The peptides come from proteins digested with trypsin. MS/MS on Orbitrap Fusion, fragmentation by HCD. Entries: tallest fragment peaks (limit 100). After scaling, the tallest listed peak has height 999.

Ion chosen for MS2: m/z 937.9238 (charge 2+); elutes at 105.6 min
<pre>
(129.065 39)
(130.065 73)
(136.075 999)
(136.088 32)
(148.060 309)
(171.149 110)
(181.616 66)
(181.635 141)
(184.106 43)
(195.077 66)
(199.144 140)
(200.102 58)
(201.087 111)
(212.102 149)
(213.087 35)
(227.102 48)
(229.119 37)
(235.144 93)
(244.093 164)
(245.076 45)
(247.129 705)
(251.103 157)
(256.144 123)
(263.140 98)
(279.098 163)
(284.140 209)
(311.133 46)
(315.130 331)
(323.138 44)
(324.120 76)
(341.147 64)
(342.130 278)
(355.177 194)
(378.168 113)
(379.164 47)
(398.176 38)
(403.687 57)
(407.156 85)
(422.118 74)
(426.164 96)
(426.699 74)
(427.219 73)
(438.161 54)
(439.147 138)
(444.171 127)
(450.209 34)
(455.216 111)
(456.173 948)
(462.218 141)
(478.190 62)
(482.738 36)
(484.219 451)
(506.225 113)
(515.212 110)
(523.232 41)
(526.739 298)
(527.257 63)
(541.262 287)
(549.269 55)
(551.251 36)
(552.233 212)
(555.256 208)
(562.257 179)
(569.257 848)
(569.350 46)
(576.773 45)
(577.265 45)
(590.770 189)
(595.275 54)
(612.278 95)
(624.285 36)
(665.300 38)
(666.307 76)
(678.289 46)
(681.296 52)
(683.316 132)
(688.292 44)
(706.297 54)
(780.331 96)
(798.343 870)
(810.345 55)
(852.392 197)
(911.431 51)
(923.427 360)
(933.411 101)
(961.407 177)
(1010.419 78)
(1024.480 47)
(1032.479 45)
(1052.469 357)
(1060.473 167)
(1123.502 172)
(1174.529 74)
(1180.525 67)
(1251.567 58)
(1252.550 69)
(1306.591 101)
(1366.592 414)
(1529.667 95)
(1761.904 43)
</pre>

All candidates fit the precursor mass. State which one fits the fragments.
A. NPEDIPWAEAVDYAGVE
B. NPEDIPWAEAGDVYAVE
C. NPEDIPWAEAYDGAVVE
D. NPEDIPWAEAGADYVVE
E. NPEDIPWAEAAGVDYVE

Select D (NPEDIPWAEAGADYVVE). Matching b and y ions: 12 for A, 13 for B, 13 for C, 17 for D and 15 for E.

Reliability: high
Matched peaks: 148.06 -> y1 | 247.13 -> y2 | 624.29 -> y5 | 1306.59 -> y12 | 212.10 -> b2 | 341.15 -> b3 | 456.17 -> b4 | 569.26 -> b5 | 666.31 -> b6 | 852.39 -> b7 | 923.43 -> b8 | 1052.47 -> b9 | 1123.50 -> b10 | 1180.53 -> b11 | 1251.57 -> b12 | 1366.59 -> b13 | 1529.67 -> b14 | 229.12 -> y2-H2O | 195.08 -> b2-NH3 | 323.14 -> b3-H2O | 324.12 -> b3-NH3 | 438.16 -> b4-H2O | 439.15 -> b4-NH3 | 551.25 -> b5-H2O | 552.23 -> b5-NH3 | 184.11 -> a2 | 541.26 -> a5 | 1024.48 -> a9 | 129.07 -> int. AG | 171.15 -> int. VV-CO | 199.14 -> int. VV | 200.10 -> int. AGA | 201.09 -> int. AE | 227.10 -> int. PE | 235.14 -> int. YV-CO | 244.09 -> int. GAD | 245.08 -> int. ED | 251.10 -> int. DY-CO | 256.14 -> int. PW-CO | 263.14 -> int. YV | 279.10 -> int. DY | 284.14 -> int. PW | 315.13 -> int. AGAD | 342.13 -> int. PED | 355.18 -> int. PWA | 378.17 -> int. DYV | 407.16 -> int. GADY | 455.22 -> int. PEDI | 484.22 -> int. PWAE | 555.26 -> int. PWAEA | 612.28 -> int. PWAEAG | 136.08 -> imm(Y)